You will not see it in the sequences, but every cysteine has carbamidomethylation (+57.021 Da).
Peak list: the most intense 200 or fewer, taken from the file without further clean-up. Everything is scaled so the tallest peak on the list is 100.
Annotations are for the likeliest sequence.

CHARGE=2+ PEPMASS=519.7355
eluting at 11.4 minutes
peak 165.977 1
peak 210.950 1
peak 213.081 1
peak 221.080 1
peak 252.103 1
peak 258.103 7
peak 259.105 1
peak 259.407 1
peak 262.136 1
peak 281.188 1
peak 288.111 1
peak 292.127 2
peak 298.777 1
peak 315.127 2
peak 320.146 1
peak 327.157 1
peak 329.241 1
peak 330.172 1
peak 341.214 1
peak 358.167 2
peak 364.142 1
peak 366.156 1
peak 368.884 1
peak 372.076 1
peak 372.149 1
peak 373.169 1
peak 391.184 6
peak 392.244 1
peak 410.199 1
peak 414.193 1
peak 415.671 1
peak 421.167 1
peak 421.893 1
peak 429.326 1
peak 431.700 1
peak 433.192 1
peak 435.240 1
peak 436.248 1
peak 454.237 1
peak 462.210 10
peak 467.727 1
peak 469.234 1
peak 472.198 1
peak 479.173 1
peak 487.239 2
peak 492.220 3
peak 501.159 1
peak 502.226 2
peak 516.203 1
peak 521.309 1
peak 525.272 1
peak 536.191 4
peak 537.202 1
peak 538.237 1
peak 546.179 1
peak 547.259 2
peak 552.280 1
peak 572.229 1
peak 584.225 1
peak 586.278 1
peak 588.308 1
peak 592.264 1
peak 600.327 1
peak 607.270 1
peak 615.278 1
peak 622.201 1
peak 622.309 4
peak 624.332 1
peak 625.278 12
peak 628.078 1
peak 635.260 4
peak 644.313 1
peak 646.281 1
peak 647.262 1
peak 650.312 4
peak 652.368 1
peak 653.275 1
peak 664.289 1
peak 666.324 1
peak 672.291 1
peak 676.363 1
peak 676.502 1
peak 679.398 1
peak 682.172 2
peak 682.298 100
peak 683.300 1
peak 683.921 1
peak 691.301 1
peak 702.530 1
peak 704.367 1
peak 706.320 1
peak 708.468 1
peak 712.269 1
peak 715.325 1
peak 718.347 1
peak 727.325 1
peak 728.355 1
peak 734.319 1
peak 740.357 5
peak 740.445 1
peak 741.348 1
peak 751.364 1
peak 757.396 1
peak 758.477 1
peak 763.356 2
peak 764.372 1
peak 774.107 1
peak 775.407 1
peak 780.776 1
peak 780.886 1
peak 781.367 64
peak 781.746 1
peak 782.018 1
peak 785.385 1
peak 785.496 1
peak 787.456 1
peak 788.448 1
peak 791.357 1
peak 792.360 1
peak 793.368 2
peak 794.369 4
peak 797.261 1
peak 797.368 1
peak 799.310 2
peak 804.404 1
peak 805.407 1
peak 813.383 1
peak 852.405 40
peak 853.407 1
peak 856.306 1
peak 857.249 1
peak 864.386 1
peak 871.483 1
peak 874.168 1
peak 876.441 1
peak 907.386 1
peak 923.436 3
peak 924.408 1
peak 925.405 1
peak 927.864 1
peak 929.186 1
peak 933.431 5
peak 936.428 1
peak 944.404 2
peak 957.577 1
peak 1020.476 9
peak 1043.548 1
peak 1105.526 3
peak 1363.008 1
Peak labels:
258.103 → b3
259.105 → b3 iso1
262.136 → y2
292.127 → internal GYA
373.169 → y3-H2O
391.184 → y3
414.193 → b5
421.167 → internal GYAE
462.210 → y4
479.173 → internal YAED
607.270 → y5-H2O
625.278 → y5
664.289 → y6-H2O
682.298 → y6
683.300 → y6 iso1
763.356 → y7-H2O
781.367 → y7
852.405 → y8
853.407 → y8 iso1
923.436 → y9
Sequence: DAAVGYAEDK (99%)
Modifications: none
Precursor mass error: -9.7 ppm
Bond coverage: 8 of 9
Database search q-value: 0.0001
From protein: Phosphoglycerate kinase (PDIGIT_LOCUS637, A0A9W4U2F6)
Position in protein: 295-304

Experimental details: The sample originates from Periconia digitata. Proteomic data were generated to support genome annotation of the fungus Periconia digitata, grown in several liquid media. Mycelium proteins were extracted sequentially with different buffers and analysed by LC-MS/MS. Conditions of this sample: strain: Y3 (CNCM I-4278); material: mycelium. Proteins were subjected to digestion with trypsin. Source instrument: timsTOF Pro.